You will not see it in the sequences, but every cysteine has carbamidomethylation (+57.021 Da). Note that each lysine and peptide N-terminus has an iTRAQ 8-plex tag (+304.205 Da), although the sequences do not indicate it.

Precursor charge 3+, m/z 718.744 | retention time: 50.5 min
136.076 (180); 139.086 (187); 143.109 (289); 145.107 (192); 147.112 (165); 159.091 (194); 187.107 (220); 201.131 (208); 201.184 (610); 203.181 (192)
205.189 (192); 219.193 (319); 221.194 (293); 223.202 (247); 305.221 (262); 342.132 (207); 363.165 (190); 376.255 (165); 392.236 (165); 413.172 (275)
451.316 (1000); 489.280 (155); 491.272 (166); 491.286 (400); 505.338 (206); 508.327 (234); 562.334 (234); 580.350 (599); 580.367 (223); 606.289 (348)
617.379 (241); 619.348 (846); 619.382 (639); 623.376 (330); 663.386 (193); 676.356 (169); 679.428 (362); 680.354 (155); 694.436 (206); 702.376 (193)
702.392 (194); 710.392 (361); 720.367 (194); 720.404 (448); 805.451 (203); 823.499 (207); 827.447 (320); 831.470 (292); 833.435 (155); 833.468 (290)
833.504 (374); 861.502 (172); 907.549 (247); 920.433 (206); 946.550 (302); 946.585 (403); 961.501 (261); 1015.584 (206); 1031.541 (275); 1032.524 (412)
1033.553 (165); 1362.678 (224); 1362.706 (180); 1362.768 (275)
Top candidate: WQTLLSVDDLVEK (confident)
Modified residues: only the fixed ones; Formula: C84[13C]14H160N22[15N]2O29; Calculated monoisotopic mass: 2153.2193 Da
Annotated peaks: 451.316 is y1, 619.348 is b2, 720.404 is b3, 491.286 is b1, 679.428 is y3, 946.550 is b5, 833.468 is b4, 907.549 is y5, 580.367 is y2, 1015.584 is b6-18, 159.091 is Imm-W, 702.392 is b3-18, 1362.706 is b9

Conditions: Organism of origin: Felis catus. The sample: time: 7 days post-infection. Proteins were cut into peptides with trypsin. The peptides were measured on TripleTOF 5600.